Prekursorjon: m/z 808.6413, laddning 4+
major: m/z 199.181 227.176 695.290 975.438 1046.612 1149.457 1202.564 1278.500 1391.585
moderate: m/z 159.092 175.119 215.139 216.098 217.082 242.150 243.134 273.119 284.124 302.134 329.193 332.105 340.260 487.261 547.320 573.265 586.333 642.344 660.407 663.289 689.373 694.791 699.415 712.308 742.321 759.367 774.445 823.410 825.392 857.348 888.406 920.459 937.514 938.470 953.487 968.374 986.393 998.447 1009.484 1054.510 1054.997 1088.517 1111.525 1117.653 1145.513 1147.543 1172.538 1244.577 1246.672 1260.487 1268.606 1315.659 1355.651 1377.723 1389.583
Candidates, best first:
- M(ox)AHEINIIWAAHQAHHSSEDYNLSTALR (prob. 90%)
Modified residues: oxidation on M1
Monoisotopic mass: 3230.5316 Da
Explained intensity: 23%
Bond coverage: 11 of 27
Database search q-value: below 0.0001
Order not fixed by the main ion series: M1-N6, A10-H16, S18-D20, S24-L27
Peak labels:
159.092,W immonium
175.119,y1
547.320,y5
660.407,y6
695.290,b6-NH3
712.308,b6
774.445,y7
825.392,b7
920.459,b8-H2O
937.514,y8
938.470,b8
1054.510,y19^2
1147.543,y20^2
1268.606,y11
1355.651,y12

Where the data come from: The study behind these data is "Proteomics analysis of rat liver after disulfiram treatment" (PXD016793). Taxon: Rattus norvegicus. The sample: strain: Sprague-Dawley; material: liver; treatment: disulfiram; dose: 100 mg/kg body weight; medium: standard diet; time: 12 weeks. enzyme=trypsin. Instrument: Q Exactive; fragmentation: HCD.